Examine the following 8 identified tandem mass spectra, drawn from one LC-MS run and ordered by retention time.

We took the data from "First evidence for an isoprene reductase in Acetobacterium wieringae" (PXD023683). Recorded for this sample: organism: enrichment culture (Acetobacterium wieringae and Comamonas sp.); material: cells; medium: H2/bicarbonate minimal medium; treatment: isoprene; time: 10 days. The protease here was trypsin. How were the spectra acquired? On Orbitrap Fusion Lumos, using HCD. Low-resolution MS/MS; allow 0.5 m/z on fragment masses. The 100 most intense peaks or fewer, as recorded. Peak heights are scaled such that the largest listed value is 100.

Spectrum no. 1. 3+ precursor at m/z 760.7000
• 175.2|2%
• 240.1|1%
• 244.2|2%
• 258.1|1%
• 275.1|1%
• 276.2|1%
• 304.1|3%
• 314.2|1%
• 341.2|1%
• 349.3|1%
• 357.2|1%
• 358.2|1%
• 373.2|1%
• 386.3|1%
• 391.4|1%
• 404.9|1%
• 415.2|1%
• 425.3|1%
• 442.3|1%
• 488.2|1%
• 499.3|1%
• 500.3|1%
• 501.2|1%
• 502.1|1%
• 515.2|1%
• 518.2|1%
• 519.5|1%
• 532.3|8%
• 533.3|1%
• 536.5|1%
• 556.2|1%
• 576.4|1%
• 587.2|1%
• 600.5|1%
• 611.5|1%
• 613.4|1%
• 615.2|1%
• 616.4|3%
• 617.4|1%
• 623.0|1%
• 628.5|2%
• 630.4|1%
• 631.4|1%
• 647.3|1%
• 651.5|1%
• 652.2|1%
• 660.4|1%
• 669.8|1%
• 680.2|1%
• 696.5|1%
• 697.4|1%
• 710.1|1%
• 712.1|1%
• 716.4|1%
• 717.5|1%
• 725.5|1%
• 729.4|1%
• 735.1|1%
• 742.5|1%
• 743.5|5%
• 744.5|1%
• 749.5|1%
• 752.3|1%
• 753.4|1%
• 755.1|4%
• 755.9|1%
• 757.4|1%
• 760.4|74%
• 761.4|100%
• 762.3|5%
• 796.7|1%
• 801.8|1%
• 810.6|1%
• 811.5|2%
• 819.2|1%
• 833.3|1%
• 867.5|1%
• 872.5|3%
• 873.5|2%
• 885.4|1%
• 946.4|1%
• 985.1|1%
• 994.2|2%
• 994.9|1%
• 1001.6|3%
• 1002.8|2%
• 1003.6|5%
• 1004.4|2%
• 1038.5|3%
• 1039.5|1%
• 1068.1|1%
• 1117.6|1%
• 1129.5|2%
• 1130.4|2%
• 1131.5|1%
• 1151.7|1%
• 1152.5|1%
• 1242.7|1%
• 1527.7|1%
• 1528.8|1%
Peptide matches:
* RGTALEEDEQLGNNHPKDEK: near certain, 99%
Peak labels: y_2 at 276.2; a_4 at 358.2; b_4 at 386.3; y_3 at 391.4; b_5 at 499.3; y_10++ at 576.4; y_5 at 616.4; y_5 isotope at 617.4; b_6 at 628.5; b_19+++ at 712.1; a_7 at 729.4; y_6 at 753.4; precursor-H2O+++ at 755.1; b_7 at 757.4; b_15++ at 833.3; y_7 at 867.5; b_8 at 872.5; b_18-H2O++ at 994.2; b_9 at 1001.6; b_9 isotope at 1002.8; y_9 at 1038.5; y_9 isotope at 1039.5; b_10 at 1129.5; b_10 isotope at 1130.4; y_10 at 1151.7; y_10 isotope at 1152.5; b_11 at 1242.7; b_14 at 1527.7; b_14 isotope at 1528.8

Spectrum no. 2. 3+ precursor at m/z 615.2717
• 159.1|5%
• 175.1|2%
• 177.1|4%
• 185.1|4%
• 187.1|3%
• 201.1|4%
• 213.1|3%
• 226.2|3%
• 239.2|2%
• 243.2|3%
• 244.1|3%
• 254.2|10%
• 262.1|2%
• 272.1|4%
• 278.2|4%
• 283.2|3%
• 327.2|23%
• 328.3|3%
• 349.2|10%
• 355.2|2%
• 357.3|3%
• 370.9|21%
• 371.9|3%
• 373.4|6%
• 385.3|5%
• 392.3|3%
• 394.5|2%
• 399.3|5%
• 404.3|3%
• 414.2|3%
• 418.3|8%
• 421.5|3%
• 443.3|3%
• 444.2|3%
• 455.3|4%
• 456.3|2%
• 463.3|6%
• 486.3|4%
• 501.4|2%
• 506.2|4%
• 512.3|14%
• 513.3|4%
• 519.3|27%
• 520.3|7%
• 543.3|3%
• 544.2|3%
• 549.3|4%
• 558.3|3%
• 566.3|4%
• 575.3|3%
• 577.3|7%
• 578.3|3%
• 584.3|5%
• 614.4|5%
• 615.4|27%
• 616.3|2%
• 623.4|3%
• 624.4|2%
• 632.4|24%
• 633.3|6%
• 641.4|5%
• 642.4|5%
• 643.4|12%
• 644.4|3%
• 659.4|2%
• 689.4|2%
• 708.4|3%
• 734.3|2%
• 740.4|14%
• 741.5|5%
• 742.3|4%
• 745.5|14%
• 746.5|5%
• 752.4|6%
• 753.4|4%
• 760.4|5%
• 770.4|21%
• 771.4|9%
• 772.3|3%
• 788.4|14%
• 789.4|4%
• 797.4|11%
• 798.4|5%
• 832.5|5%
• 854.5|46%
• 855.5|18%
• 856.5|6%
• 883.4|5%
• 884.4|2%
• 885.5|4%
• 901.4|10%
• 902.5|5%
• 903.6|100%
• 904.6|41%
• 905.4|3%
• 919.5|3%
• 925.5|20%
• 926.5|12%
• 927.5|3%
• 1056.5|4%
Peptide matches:
* ETNKEGEMAGGPMYAMK: near certain, 99%
Peak labels: y_2 at 278.2; b_3-H2O at 327.2; y_3 at 349.2; y_6++ at 370.9; y_9++ at 463.3; y_4 at 512.3; y_4 isotope at 513.3; b_6-H2O at 641.4; y_5 at 643.4; y_5 isotope at 644.4; b_6 at 659.4; y_6 at 740.4; y_6 isotope at 741.5; b_7-H2O at 770.4; b_7 at 788.4; b_7 isotope at 789.4; y_7 at 797.4; y_8 at 854.5; y_8 isotope at 855.5; b_8-H2O at 901.4; b_8-H2O isotope at 902.5; y_9 at 925.5; y_9 isotope at 926.5; y_10 at 1056.5

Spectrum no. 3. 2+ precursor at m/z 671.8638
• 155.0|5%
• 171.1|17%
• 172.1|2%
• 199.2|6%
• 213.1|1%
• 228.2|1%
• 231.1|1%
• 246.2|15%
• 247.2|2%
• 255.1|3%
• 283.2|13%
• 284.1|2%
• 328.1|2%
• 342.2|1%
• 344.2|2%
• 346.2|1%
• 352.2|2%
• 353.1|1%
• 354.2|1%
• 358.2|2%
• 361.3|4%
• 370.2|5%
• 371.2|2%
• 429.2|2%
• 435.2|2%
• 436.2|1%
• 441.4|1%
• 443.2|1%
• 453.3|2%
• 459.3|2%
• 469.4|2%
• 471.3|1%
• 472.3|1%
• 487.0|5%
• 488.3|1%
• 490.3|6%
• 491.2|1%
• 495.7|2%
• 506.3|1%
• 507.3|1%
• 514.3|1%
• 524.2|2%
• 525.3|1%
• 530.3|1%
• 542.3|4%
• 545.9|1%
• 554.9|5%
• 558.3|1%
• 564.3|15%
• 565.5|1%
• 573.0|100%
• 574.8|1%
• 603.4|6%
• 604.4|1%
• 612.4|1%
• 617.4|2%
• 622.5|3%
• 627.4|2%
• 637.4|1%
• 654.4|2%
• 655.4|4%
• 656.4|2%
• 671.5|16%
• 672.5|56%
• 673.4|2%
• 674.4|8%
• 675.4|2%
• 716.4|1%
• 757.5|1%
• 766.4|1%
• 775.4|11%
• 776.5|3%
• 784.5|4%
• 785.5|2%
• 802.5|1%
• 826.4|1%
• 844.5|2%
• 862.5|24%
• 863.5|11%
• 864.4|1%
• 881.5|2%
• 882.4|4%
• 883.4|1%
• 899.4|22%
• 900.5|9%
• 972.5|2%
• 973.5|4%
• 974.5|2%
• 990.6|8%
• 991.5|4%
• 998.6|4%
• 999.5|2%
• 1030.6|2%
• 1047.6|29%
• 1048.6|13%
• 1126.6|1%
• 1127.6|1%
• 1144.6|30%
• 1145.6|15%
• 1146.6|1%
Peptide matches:
* VVPGQSTALEDVK: near certain, 99%
Peak labels: a_2 at 171.1; b_2 at 199.2; y_2 at 246.2; y_3-NH3 at 344.2; y_3 at 361.3; a_5 at 453.3; y_4 at 490.3; y_4 isotope at 491.2; y_11++ at 573.0; y_5 at 603.4; y_5 isotope at 604.4; y_12++ at 622.5; y_6 at 674.4; y_6 isotope at 675.4; y_7 at 775.4; y_7 isotope at 776.5; y_8 at 862.5; y_8 isotope at 863.5; y_9-NH3 at 973.5; y_9-NH3 isotope at 974.5; y_9 at 990.6; y_9 isotope at 991.5; y_10-NH3 at 1030.6; y_10 at 1047.6; y_10 isotope at 1048.6; y_11 at 1144.6; y_11 isotope at 1145.6

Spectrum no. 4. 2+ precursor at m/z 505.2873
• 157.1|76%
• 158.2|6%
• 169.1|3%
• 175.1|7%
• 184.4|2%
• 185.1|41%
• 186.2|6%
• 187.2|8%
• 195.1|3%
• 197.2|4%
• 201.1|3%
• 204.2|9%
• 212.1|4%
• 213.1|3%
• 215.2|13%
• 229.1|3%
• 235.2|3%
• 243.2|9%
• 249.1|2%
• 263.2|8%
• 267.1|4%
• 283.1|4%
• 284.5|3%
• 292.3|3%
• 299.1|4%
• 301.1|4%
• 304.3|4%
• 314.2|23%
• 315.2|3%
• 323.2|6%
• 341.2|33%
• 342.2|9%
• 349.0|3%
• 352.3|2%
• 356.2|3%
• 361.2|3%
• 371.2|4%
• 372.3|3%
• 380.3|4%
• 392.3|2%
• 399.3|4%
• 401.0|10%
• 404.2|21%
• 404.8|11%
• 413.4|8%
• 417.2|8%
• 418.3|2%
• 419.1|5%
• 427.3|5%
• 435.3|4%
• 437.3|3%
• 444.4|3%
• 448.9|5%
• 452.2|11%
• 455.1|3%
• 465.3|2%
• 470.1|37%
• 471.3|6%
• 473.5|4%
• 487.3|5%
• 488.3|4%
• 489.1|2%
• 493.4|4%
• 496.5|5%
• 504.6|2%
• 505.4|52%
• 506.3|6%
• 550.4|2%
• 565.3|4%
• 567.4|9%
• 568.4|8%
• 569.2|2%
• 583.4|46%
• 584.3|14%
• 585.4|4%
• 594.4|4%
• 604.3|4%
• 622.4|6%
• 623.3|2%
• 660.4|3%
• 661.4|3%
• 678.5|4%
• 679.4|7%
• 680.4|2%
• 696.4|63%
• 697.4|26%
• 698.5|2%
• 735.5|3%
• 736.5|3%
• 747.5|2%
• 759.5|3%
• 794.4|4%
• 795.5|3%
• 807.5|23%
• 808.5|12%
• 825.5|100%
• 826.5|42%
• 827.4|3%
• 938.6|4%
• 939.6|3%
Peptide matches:
* ALEILEHGK: near certain, 99%
Peak labels: a_2 at 157.1; b_2 at 185.1; y_2-NH3 at 187.2; y_2 at 204.2; b_3 at 314.2; y_3-H2O at 323.2; y_3 at 341.2; y_7++ at 413.4; b_4 at 427.3; y_4-H2O at 452.2; y_8++ or y_4 at 470.1; y_5-H2O at 565.3; y_5 at 583.4; y_5 isotope at 584.3; y_6-H2O at 678.5; y_6 at 696.4; y_6 isotope at 697.4; y_7-H2O at 807.5; y_7-H2O isotope at 808.5; y_7 at 825.5; y_7 isotope at 826.5; y_8 at 938.6; y_8 isotope at 939.6

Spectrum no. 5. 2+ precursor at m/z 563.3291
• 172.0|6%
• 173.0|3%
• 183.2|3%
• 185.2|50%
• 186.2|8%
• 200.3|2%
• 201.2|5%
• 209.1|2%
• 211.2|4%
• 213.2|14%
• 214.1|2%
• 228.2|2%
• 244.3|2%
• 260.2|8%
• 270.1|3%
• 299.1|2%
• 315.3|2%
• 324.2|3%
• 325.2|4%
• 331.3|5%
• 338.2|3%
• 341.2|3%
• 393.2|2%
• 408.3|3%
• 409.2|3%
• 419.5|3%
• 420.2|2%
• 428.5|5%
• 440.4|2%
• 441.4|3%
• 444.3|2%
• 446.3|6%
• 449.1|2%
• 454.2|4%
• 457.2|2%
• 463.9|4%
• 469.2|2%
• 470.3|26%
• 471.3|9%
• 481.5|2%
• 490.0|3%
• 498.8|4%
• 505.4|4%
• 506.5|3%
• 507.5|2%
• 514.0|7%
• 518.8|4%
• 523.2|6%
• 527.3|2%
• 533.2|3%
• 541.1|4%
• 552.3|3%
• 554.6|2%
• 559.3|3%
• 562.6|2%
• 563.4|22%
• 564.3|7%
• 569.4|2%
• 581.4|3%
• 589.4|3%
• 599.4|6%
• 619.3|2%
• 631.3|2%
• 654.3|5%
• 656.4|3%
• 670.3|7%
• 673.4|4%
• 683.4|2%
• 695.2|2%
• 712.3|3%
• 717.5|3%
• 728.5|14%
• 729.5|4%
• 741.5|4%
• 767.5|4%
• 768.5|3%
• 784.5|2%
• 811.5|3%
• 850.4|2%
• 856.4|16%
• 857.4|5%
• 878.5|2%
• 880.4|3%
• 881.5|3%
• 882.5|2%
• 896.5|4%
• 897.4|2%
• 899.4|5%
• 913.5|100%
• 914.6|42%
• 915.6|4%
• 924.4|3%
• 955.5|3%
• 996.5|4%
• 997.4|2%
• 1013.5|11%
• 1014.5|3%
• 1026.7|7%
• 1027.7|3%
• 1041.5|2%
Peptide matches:
* VIGQEEPILK: near certain, 99%
Peak labels: a_2 at 185.2; b_2 at 213.2; y_2 at 260.2; b_3 at 270.1; y_4 at 470.3; y_4 isotope at 471.3; b_5 at 527.3; y_5-H2O at 581.4; y_5 at 599.4; b_6 at 656.4; y_6 at 728.5; y_6 isotope at 729.5; y_7 at 856.4; y_7 isotope at 857.4; y_8-NH3 at 896.5; y_8-NH3 isotope at 897.4; y_8 at 913.5; y_8 isotope at 914.6; y_9 at 1026.7; y_9 isotope at 1027.7

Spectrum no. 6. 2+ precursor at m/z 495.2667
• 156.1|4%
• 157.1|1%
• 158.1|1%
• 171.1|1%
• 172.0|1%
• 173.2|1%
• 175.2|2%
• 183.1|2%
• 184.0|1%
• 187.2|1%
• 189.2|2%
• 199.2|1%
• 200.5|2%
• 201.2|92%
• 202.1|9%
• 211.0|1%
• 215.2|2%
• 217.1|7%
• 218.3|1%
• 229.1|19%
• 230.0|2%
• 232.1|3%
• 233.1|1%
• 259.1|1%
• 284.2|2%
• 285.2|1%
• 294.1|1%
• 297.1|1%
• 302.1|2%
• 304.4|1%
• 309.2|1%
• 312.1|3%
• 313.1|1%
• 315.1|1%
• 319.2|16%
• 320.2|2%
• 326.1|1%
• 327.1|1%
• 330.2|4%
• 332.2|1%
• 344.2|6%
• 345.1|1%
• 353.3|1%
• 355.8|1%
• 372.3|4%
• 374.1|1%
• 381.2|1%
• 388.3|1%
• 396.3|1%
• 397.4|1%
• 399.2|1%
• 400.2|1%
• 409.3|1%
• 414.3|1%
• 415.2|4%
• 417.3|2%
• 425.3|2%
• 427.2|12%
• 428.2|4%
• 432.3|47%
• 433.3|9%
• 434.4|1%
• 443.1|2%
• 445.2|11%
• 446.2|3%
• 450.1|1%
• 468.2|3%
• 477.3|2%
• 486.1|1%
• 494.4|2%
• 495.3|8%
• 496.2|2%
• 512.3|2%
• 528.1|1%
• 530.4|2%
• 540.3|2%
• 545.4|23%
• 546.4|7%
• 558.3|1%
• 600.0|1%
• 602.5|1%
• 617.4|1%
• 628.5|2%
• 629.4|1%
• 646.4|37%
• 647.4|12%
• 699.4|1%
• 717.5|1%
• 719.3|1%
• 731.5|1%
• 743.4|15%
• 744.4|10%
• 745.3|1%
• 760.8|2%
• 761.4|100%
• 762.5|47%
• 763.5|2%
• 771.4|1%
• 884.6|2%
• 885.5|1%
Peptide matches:
* DIDTILSGR: near certain, 99%
Peak labels: a_2 at 201.2; y_2-NH3 at 215.2; b_2 at 229.1; y_2 at 232.1; y_3-NH3 at 302.1; y_3 at 319.2; b_3 at 344.2; y_7-H2O++ at 372.3; y_4-NH3 at 415.2; b_4-H2O at 427.2; y_4 at 432.3; y_4 isotope at 433.3; b_4 at 445.2; b_4 isotope at 446.2; y_5 at 545.4; y_5 isotope at 546.4; y_6-H2O at 628.5; y_6 at 646.4; y_6 isotope at 647.4; y_7-H2O at 743.4; y_7 at 761.4; y_7 isotope at 762.5

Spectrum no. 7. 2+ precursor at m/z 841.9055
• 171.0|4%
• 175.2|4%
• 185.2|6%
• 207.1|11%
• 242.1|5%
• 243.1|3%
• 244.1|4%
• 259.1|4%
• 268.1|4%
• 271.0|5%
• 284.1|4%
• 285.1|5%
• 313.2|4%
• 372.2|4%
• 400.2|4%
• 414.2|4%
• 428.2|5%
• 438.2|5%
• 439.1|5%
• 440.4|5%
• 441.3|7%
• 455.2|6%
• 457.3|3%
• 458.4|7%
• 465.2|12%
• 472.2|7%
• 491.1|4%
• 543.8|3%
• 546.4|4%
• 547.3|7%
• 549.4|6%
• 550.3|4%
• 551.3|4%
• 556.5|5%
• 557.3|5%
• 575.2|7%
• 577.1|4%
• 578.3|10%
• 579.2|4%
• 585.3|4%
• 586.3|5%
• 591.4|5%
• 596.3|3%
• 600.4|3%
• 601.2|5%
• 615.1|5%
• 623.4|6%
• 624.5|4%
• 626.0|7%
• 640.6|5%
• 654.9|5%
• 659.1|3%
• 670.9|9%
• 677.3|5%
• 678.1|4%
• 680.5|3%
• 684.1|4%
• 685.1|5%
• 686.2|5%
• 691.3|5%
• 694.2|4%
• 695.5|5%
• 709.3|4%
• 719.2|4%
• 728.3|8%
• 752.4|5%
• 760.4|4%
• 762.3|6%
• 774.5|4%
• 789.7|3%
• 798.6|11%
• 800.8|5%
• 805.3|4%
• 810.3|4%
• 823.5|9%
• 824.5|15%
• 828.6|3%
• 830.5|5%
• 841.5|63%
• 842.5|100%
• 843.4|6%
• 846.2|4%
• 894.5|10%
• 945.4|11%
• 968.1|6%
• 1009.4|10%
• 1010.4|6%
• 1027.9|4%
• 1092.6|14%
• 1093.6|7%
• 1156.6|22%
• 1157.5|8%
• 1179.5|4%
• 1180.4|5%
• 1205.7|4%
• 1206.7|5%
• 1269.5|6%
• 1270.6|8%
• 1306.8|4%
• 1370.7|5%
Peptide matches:
* AVAATLFDSEENM[Oxidation]IR: near certain, 99%
Peak labels: b_2 at 171.0; y_1 at 175.2; b_3 at 242.1; b_4 at 313.2; b_5 at 414.2; y_4 at 549.4; y_7 at 894.5; y_8 at 1009.4; y_8 isotope at 1010.4; y_9 at 1156.6; y_9 isotope at 1157.5; y_10 at 1269.5; y_11 at 1370.7

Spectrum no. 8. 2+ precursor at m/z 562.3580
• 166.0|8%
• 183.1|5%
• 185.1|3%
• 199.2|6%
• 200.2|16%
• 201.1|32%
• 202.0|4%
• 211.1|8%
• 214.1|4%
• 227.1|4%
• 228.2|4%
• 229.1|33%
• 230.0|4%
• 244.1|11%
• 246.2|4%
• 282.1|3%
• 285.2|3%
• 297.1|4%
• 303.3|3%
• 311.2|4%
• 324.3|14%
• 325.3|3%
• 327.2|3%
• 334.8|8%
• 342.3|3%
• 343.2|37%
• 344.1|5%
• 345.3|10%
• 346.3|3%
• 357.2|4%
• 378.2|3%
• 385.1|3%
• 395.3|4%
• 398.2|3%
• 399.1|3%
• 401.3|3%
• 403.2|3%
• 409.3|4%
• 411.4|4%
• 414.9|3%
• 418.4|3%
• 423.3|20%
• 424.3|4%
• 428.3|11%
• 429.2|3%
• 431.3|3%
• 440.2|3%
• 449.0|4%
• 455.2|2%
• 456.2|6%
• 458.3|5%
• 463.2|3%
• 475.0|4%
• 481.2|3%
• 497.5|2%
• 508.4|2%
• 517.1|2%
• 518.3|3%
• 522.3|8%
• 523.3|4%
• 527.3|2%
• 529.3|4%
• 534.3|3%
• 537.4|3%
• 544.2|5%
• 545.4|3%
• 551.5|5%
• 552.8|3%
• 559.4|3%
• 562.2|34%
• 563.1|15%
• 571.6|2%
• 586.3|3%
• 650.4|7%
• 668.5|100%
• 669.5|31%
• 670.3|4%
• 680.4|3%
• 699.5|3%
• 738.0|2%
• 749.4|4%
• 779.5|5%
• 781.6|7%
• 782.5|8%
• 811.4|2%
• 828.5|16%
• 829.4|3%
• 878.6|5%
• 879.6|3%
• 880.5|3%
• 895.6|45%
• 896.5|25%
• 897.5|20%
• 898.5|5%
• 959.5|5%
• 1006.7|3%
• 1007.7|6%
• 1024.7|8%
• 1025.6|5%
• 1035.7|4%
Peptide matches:
* VENIPLIVVK: near certain, 99%
Peak labels: a_2 at 201.1; b_2-H2O at 211.1; b_2 at 229.1; y_2 at 246.2; b_3 at 343.2; y_3 at 345.3; a_4 at 428.3; b_4 at 456.2; y_4 at 458.3; y_6 at 668.5; y_6 isotope at 669.5; b_7 at 779.5; y_7 at 781.6; y_8 at 895.6; y_8 isotope at 896.5; y_9-H2O at 1006.7; y_9 at 1024.7; y_9 isotope at 1025.6